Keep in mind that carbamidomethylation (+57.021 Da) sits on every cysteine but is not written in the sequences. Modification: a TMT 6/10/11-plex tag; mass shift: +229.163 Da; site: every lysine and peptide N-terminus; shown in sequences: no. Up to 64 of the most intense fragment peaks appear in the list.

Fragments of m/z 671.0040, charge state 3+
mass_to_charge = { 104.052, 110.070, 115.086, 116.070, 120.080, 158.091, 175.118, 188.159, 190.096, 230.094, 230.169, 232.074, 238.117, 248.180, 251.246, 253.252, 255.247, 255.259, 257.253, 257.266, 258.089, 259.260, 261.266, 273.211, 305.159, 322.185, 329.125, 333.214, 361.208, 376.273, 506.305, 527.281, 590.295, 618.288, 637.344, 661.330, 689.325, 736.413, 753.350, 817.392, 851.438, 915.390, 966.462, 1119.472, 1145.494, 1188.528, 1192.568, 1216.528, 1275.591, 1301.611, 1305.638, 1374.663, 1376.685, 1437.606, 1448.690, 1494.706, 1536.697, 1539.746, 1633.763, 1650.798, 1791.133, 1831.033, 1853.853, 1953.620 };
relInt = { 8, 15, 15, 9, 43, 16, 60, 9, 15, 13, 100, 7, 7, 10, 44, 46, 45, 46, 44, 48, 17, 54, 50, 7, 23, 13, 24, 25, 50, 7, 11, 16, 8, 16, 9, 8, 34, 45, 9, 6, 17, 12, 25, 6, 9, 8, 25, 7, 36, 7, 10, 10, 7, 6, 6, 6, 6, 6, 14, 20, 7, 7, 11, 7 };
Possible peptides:
- MPCAISRDDVMAIFR | 99%
Mods: only the fixed ones | Molecular formula: C83[13C]4H144N23[15N]O24S3 | Explained intensity: 54% | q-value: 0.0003 | Protein's organism: Mytilus galloprovincialis | Measured neutral mass: 2009.990 Da | Residues the ladder does not order: P2-C3, I5-R7, A12-I13
What each peak is:
- whole tag, 230.169
- y1, 175.118
- b1, 361.208
- y6, 736.413
- Imm-F, 120.080
- b9, 1275.591
- b4, 689.325
- y8, 966.462
- y10-NH3, 1192.568
- a1, 333.214
- PCA internal, 329.125
- y2-NH3, 305.159
- y14, 1650.798
- PC internal, 258.089
- y7, 851.438
- b3, 618.288
- y1-NH3, 158.091
- y14-NH3, 1633.763
- PC-CO internal, 230.094
- y2, 322.185
- y4, 506.305
- b10, 1374.663
- y5, 637.344
- b11^2+, 753.350
- Imm-M, 104.052
- a4, 661.330
- a3, 590.295
- CA internal, 232.074
- y12-NH3, 1376.685
- y14-NH3^2+, 817.392

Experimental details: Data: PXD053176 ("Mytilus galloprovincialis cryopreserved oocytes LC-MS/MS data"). The sample was obtained from Mytilus galloprovincialis. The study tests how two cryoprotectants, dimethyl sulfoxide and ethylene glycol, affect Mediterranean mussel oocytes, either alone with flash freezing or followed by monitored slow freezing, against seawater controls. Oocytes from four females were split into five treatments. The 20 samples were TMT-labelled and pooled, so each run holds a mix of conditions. Sample details: material: oocytes; multiplexed conditions: seawater control, DMSO 1.5 M, ethylene glycol 1.5 M, each cryoprotectant with flash freezing or monitored slow freezing; fraction: 7. The peptides result from digestion with trypsin. Data were collected on LTQ Orbitrap Elite.